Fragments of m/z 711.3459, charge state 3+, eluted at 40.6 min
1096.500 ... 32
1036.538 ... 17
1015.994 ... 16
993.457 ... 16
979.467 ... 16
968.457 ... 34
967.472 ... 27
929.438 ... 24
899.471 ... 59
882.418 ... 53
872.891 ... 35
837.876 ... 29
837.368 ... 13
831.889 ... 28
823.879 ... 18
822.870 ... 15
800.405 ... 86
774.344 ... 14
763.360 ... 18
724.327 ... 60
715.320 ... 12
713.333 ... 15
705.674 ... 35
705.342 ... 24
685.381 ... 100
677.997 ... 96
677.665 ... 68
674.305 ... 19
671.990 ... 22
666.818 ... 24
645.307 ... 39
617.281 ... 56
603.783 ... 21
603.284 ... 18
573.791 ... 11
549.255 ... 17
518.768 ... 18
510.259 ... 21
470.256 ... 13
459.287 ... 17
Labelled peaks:
685.381 y6
677.997 y18(3+) iso1
800.405 y7
677.665 y18(3+)
724.327 b13(2+)
899.471 y8
617.281 b11(2+)
882.418 y15(2+)
872.891 b16(2+)
705.674 parent-NH3(3+)
1096.500 b10
831.889 y14(2+)
967.472 y17(2+)
705.342 parent-H2O(3+)
666.818 b12(2+)
929.438 b17(2+)
510.259 y9-NH3(2+)
518.768 y9(2+)
763.360 y13(2+)
459.287 y4
1036.538 y9
1015.994 y18(2+)
993.457 b18(2+)
470.256 b5
837.368 b15(2+)
715.320 b13-H2O(2+)
573.791 y10-H2O(2+)
Best hit: TPGLTHTMEQHVDPEALQK (almost certain)
Modified residues: none; Chemical formula: C91H146N26O31S; Calculated monoisotopic mass: 2131.0368 Da; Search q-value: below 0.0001; Precursor neutral mass: 2131.016 Da; Order not fixed by the main ion series: G3-L4, T7-Q10, P14-E15

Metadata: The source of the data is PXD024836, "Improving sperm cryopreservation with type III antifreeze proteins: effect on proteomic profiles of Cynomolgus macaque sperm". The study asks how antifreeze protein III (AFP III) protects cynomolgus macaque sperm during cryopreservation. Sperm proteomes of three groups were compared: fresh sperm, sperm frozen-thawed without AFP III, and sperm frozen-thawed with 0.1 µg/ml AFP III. Conditions of this sample: organism: Macaca fascicularis; material: sperm. The digest was prepared with trypsin. The instrument was timsTOF Pro.